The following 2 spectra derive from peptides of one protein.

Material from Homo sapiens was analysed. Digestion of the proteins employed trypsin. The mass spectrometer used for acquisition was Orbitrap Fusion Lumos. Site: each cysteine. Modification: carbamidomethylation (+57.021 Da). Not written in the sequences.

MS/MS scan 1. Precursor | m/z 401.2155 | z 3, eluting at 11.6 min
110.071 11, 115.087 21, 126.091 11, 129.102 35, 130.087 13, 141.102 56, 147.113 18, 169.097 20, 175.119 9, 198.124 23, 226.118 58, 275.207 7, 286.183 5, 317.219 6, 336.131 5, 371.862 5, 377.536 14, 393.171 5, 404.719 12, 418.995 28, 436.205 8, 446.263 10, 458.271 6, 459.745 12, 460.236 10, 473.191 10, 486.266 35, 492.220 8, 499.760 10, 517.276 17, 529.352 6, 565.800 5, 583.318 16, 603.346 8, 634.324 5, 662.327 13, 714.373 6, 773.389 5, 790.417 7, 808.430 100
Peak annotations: 147.113 y1 +K | 317.219 y3 +GL | 446.263 y4 +E | 583.318 y5 +H | 808.430 y7 +PQ | 404.719 y7^2 | 517.276 y9^2 +PQ | 565.800 y10^2 +P | 377.536 y10^3 | 169.097 b2 +AP | 129.102 y1-18 | 130.087 y1-17 | 790.417 y7-18 | 459.745 y8-18^2 | 460.236 y8-17^2 | 141.102 a2 | 198.124 internal PQ-28 | 226.118 internal PQ | 492.220 internal PQHE | 662.327 internal PQHEGL | 110.071 imm H
Possible peptides:
- APPQPQHEGLK (very high, 99%)

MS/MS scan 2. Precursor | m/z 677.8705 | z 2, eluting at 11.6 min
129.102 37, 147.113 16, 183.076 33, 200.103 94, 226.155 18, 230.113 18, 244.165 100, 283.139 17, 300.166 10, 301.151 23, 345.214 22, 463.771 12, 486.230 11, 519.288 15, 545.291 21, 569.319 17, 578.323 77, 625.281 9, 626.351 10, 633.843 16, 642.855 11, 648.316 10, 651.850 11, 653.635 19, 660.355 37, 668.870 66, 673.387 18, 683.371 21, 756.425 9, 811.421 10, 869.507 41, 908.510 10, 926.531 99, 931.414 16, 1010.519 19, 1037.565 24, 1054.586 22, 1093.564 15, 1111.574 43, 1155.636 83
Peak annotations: 147.113 y1 +K | 244.165 y2 +P | 345.214 y3 +T | 545.291 y5 +AE | 673.387 y6 +K | 869.507 y8 +PV | 926.531 y9 +G | 463.771 y9^2 | 1054.586 y10 +Q | 1155.636 y11 +T | 578.323 y11^2 | 200.103 b2 +AQ | 301.151 b3 +T | 486.230 b5 +QG | 1010.519 b10 | 1111.574 b11 +T | 129.102 y1-18 | 226.155 y2-18 | 1037.565 y10-17 | 519.288 y10-17^2 | 569.319 y11-18^2 | 633.843 y12-17^2 | 183.076 b2-17 | 283.139 b3-18 | 1093.564 b11-18 | 668.870 precursor-18^2 | 230.113 internal QT | 626.351 internal PVKAET
Possible peptides:
- AQTQGPVKAETPK (very high, 99%)

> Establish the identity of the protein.
IQ domain-containing protein N (IQCN, Q9H0B3).

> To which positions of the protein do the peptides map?
APPQPQHEGLK (50-60), AQTQGPVKAETPK (312-324).

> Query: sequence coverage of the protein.
2%, that is 24 of 1180 residues.